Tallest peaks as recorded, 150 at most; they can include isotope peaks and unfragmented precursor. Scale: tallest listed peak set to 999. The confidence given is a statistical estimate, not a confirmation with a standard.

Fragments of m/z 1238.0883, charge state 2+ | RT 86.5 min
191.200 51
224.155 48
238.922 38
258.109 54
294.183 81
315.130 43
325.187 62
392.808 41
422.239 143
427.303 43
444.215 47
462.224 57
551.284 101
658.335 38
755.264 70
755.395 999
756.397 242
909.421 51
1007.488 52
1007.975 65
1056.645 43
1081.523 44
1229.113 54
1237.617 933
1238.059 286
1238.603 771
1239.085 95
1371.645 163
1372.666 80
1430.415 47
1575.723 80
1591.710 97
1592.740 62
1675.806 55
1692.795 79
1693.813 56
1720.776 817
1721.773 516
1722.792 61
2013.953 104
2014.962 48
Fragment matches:
y4	462.224
y6	658.335
y7	755.395
y14	1575.723
b4	315.130
b14	1371.645
b16	1591.710
b17	1720.776
b18(2+)	909.421
b20	2013.953
b20(2+)	1007.488
y4-H2O	444.215
y19-NH3(2+)	1007.975
int(QE)	258.109
int(PPV)	294.183
int(PVQ)	325.187
int(PPVQ)	422.239
int(PPVQE)	551.284
y7 13C	756.397
b17 13C	1721.773
b20 13C	2014.962
Leading candidate: AAGDETGAKVERADGYEPPVQESV (0.90)
Monoisotopic mass: 2474.1561 Da | Intensity explained: 57% | Order taken from the database: A1-D4, E5-V10, E11-D14, G15-Y16, P19-V20, Q21-V24

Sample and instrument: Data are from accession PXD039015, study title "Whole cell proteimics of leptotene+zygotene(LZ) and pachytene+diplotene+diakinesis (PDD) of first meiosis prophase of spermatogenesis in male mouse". In terms of species, the sample is from Mus musculus. FACS-sorted germ cells lysed in 5% SDS, reduced, alkylated, trypsin digested on S-Trap, StageTip desalted; nanoLC C18 120-min gradient, Q Exactive Plus data-dependent HCD top15, label-free quantification. enzyme=trypsin. Fragment spectra were generated by HCD and measured on Q Exactive Plus.